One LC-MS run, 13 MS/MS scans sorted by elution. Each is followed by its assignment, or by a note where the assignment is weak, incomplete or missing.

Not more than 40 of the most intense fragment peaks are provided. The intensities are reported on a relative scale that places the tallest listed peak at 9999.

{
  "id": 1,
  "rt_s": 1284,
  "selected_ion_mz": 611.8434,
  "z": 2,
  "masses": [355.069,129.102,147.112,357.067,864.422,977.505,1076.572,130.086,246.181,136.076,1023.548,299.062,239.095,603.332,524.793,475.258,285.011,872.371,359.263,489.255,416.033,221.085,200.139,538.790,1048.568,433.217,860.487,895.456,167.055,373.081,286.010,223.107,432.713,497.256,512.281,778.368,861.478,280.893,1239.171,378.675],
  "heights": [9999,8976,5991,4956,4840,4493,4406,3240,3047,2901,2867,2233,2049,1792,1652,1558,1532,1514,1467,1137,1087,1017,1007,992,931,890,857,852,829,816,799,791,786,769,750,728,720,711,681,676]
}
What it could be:
- AKYTREDIVK, 0.99
Formula: C54H91N15O17
Precursor mass error: +0.4 ppm
Matched intensity: 57%
Protein's organism: Bacillus atrophaeus
Measured neutral mass: 1221.672 Da
Order not fixed by the main ion series: A1-K2, T4-R5, E6-D7
Peak assignments:
- y1-H2O, 129.102
- y1-NH3, 130.086
- immonium Y, 136.076
- y1, 147.112
- b2, 200.139
- y2, 246.181
- y3, 359.263
- b7(2+), 432.713
- b8(2+), 489.255
- y8(2+), 512.281
- b9(2+), 538.790
- y5, 603.332
- y7, 860.487
- b7, 864.422
- b8, 977.505
- y8, 1023.548
- b9, 1076.572

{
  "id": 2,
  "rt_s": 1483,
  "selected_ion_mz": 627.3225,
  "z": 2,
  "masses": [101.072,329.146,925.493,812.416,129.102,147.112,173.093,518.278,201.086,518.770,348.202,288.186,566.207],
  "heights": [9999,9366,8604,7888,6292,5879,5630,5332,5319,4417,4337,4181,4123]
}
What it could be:
- AEQLSAKDTYK, 0.90
Formula: C54H88N14O20
Precursor mass error: +0.4 ppm
Matched intensity: 84%
Protein's organism: Bacillus atrophaeus
Measured neutral mass: 1252.630 Da
Order not fixed by the main ion series: A1-E2, S5-Y10
Peak assignments:
- immonium Q, 101.072
- y1-H2O, 129.102
- y1, 147.112
- a2, 173.093
- b2, 201.086
- b3, 329.146
- y9-H2O(2+), 518.278
- y9-NH3(2+), 518.770
- y7, 812.416
- y8, 925.493

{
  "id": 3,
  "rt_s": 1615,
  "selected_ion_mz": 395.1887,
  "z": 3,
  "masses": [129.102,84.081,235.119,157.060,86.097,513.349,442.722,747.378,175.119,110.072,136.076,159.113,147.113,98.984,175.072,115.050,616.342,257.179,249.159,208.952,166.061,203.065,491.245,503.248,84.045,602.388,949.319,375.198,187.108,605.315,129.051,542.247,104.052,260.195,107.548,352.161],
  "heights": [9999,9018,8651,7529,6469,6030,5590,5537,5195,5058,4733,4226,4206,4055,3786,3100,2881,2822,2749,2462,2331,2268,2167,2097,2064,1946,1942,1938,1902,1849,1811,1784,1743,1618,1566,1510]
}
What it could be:
- SDPHMIQAER, 0.99
Formula: C48H78N16O17S
Precursor mass error: -0.7 ppm
Matched intensity: 35%
Protein's organism: Bacillus atrophaeus
Measured neutral mass: 1182.544 Da
Order not fixed by the main ion series: S1-D2, A8-E9
Peak assignments:
- immonium E-H2O, 84.045
- immonium L/I, 86.097
- immonium M, 104.052
- immonium H, 110.072
- a2, 175.072
- y1, 175.119
- b2, 203.065
- y3, 375.198
- y7(2+), 442.722
- y8(2+), 491.245
- y4, 503.248
- y5, 616.342
- y6, 747.378

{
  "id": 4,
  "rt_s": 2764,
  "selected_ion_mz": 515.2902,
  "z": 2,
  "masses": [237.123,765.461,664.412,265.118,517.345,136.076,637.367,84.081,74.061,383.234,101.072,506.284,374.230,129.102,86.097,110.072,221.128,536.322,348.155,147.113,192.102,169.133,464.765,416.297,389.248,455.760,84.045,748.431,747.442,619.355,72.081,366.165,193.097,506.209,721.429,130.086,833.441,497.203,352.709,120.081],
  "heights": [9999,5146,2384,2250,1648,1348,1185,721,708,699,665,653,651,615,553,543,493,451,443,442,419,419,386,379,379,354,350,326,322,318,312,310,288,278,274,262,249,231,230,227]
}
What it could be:
- TYTFTIRK, 0.99
Formula: C48H76N12O13
Precursor mass error: +0.4 ppm
Matched intensity: 80%
Protein's organism: Bacillus atrophaeus
Measured neutral mass: 1028.566 Da
Order not fixed by the main ion series: I6-R7
Peak assignments:
- a1, 74.061
- immonium K-NH3, 84.081
- immonium L/I, 86.097
- immonium F, 120.081
- y1-H2O, 129.102
- y1-NH3, 130.086
- immonium Y, 136.076
- y1, 147.113
- a2, 237.123
- b2, 265.118
- b3-H2O, 348.155
- b3, 366.165
- y6-H2O(2+), 374.230
- y6(2+), 383.234
- y3, 416.297
- y7-H2O(2+), 455.760
- y7(2+), 464.765
- precursor-H2O(2+), 506.284
- y4, 517.345
- y5, 664.412
- y6-NH3, 748.431
- y6, 765.461

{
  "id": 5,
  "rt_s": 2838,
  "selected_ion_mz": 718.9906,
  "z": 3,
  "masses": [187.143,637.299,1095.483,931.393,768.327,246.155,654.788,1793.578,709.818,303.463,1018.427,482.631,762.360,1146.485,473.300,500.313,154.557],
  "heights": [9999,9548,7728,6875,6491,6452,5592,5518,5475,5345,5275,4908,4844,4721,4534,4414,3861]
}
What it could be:
- KAPSHFEPDQSYMSGSQMK, 0.90
Formula: C92H139N25O31S2
Precursor mass error: -0.5 ppm
Matched intensity: 32%
Protein's organism: Bacillus atrophaeus
Measured neutral mass: 2153.950 Da
Order not fixed by the main ion series: K1-D9, S14-K19
Peak assignments:
- y6, 637.299
- y7, 768.327
- y8, 931.393
- y9, 1018.427
- y10, 1146.485

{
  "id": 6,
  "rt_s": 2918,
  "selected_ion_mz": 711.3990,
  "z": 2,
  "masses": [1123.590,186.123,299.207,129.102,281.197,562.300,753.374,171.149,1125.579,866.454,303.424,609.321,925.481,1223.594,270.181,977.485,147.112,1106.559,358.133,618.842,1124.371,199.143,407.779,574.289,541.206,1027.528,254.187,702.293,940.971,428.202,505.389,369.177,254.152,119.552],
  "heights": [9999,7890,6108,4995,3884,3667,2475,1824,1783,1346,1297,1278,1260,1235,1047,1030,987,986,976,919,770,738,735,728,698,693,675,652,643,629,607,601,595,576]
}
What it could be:
- GKIPTFNFNQKK, 0.90
Formula: C66H104N18O17
Precursor mass error: +0.5 ppm
Matched intensity: 64%
Protein's organism: Bacillus atrophaeus
Measured neutral mass: 1420.783 Da
Order not fixed by the main ion series: G1-K2, P4-T5, F6-Q10
Peak assignments:
- y1-H2O, 129.102
- y1, 147.112
- b2, 186.123
- b3-H2O, 281.197
- b3, 299.207
- y9(2+), 562.300
- b10(2+), 574.289
- y10(2+), 618.842
- y7, 925.481
- y9-NH3, 1106.559
- y9, 1123.590

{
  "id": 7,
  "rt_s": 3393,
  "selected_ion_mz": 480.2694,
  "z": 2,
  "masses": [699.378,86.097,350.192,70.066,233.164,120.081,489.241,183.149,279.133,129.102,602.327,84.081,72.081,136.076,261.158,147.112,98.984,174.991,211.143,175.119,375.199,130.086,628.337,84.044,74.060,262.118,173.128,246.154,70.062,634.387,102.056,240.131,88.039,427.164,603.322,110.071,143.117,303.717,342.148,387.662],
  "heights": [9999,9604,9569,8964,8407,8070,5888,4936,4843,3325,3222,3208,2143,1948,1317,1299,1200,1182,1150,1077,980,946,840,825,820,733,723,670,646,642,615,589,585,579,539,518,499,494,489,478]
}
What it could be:
- FIPINERA, 0.99
Formula: C44H70N12O12
Precursor mass error: +0.7 ppm
Matched intensity: 71%
Protein's organism: Bacillus atrophaeus
Measured neutral mass: 958.524 Da
Order not fixed by the main ion series: F1-I2, R7-A8
Peak assignments:
- immonium P, 70.066
- immonium E-H2O, 84.044
- immonium L/I, 86.097
- immonium E, 102.056
- immonium F, 120.081
- internal IP-CO, 183.149
- internal IP, 211.143
- a2, 233.164
- y2, 246.154
- b2, 261.158
- y6(2+), 350.192
- y3, 375.199
- y4, 489.241
- y5, 602.327
- y6, 699.378

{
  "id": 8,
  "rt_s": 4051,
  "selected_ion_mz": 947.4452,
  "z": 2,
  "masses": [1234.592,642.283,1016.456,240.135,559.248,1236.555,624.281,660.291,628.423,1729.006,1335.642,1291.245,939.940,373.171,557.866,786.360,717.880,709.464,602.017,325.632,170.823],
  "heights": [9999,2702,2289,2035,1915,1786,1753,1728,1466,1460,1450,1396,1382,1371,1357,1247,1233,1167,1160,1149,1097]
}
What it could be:
- EKDWTPPKDYGQTESL, 0.60
Measured neutral mass: 1892.876 Da
Peak assignments:
- b2-H2O, 240.135
- b3, 373.171
- b4, 559.248
- b5-H2O, 642.283
- b5, 660.291
- y11, 1234.592
- y12, 1335.642

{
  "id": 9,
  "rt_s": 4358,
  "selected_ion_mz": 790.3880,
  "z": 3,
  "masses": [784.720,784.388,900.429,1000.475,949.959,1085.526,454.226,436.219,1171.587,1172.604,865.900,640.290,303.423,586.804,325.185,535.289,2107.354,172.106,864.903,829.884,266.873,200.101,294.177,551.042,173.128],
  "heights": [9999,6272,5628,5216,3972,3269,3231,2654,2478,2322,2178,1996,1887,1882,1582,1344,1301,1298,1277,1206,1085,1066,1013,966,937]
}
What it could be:
- QAGLTVAATASREETKDWC(cam)FK, 0.90
Formula: C102H161N29O34S
Precursor mass error: -2.5 ppm
Matched intensity: 67%
Protein's organism: Bacillus atrophaeus
Measured neutral mass: 2368.142 Da
Order not fixed by the main ion series: Q1-A2, G3-L4, A8-D17, W18-C19, F20-K21
Peak assignments:
- a2, 172.106
- b2, 200.101
- y2, 294.177
- b5-NH3, 454.226
- y4, 640.290
- precursor-H2O(3+), 784.388
- precursor-NH3(3+), 784.720
- y14(2+), 864.903
- y15(2+), 900.429
- y16(2+), 949.959
- y17(2+), 1000.475
- y19(2+), 1085.526

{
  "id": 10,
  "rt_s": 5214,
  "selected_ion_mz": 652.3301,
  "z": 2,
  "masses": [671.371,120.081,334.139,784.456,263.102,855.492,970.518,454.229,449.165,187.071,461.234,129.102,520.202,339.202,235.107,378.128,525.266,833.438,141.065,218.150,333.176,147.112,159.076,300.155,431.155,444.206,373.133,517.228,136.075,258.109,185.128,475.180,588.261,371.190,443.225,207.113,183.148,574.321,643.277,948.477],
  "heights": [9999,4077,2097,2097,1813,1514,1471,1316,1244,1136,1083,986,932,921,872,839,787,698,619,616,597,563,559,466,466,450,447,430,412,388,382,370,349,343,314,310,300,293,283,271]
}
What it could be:
- ADFDALPIQDAK, 0.99
Formula: C58H90N14O20
Precursor mass error: +0.1 ppm
Matched intensity: 88%
Protein's organism: Bacillus atrophaeus
Measured neutral mass: 1302.646 Da
Order not fixed by the main ion series: A1-D2
Peak assignments:
- immonium F, 120.081
- y1-H2O, 129.102
- y1, 147.112
- a2, 159.076
- internal AL, 185.128
- b2, 187.071
- y2, 218.150
- internal DF-CO, 235.107
- internal DF, 263.102
- internal DAL, 300.155
- y3, 333.176
- b3, 334.139
- internal PIQ, 339.202
- internal DFD, 378.128
- b4-H2O, 431.155
- y4-H2O, 443.225
- y4-NH3, 444.206
- b4, 449.165
- internal PIQD, 454.229
- y4, 461.234
- b5, 520.202
- internal PIQDA, 525.266
- y5, 574.321
- y6, 671.371
- y7, 784.456
- y8, 855.492
- y9, 970.518

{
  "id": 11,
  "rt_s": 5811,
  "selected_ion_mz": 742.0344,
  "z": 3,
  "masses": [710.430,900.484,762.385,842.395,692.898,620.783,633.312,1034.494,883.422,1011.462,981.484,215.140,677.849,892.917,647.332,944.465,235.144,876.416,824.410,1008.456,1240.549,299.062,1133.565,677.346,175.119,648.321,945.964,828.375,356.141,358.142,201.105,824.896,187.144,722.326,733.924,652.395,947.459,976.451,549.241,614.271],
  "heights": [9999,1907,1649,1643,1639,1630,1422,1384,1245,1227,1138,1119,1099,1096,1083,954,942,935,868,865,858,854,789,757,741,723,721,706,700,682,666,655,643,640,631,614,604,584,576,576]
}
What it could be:
- SADKTIDNVFVSANPDFVER, 0.90
Formula: C97H150N26O34
Precursor mass error: +0.3 ppm
Matched intensity: 16%
Protein's organism: Bacillus atrophaeus
Measured neutral mass: 2223.081 Da
Order not fixed by the main ion series: S1-V9, P15-E19
Peak assignments:
- y1, 175.119
- y6, 762.385
- b8-NH3, 828.375
- y7, 876.416
- b9, 944.465
- y8, 947.459
- y9, 1034.494
- y10, 1133.565

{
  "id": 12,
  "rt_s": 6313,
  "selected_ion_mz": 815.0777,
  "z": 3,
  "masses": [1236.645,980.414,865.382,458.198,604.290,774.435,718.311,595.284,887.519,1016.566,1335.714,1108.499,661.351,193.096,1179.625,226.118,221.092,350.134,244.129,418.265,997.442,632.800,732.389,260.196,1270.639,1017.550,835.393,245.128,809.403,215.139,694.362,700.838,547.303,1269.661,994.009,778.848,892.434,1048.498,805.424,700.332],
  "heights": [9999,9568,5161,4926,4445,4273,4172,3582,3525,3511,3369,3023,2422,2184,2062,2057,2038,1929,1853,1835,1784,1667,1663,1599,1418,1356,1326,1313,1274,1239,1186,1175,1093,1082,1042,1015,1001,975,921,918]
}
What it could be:
- ADRDPYFDKVGYEILNESALK, 0.99
Formula: C110H167N27O36
Precursor mass error: +1.9 ppm
Matched intensity: 79%
Protein's organism: Bacillus atrophaeus
Measured neutral mass: 2442.211 Da
Order not fixed by the main ion series: A1-D4, P5-Y6, S18-A19, L20-K21
Peak assignments:
- b4-NH3(2+), 221.092
- internal DK, 244.129
- y2, 260.196
- internal GYE, 350.134
- y4, 418.265
- b4, 458.198
- y5, 547.303
- b10-H2O(2+), 595.284
- b10(2+), 604.290
- b11(2+), 632.800
- y6, 661.351
- b6, 718.311
- y7, 774.435
- b13(2+), 778.848
- precursor-NH3(3+), 809.403
- b14(2+), 835.393
- b7, 865.382
- y8, 887.519
- b8, 980.414
- y9, 1016.566
- b9, 1108.499
- y10, 1179.625
- y11, 1236.645
- y12, 1335.714

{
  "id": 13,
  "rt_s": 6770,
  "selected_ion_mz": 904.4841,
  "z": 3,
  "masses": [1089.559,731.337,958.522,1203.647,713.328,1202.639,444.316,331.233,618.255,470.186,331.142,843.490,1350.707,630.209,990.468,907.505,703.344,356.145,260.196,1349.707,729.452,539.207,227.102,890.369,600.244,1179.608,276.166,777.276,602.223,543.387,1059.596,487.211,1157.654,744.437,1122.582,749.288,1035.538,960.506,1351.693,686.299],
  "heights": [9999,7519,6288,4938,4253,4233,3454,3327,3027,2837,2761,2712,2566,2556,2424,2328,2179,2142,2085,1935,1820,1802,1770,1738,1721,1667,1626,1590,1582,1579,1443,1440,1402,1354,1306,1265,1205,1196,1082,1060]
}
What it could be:
- TKLVNEM(ox)ILVLDFGSQYNQLITR, 0.90
Formula: C121H199N31O37S
Precursor mass error: -2.2 ppm
Matched intensity: 11%
Protein's organism: Bacillus atrophaeus
Measured neutral mass: 2710.430 Da
Order not fixed by the main ion series: T1-V10, L11-F13, N18-I21, T22-R23
Peak assignments:
- y2, 276.166
- y6, 744.437
- y7, 907.505
- y8, 1035.538
- y9, 1122.582
- b10, 1157.654
- y10, 1179.608
Likely also present: LATDC(cam)GIPEENC(cam)FIMDNGEVLALK, charge 3, m/z 903.76; its peaks: y2 260.196, y3 331.233, y4 444.316, y5 543.387, b6 618.255, y7 729.452, b7 731.337, y8 843.490, y9 958.522, y10 1089.559, y11 1202.639, y12 1349.707

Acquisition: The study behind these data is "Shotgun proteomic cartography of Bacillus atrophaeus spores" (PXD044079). Organism of origin: Bacillus atrophaeus ATCC 9372. Conditions of this sample: strain: ATCC 9372; material: spores; extract: SDS-PAGE single band, trypsin digest. Digestion was done with trypsin. Analysis was carried out on Q Exactive HF.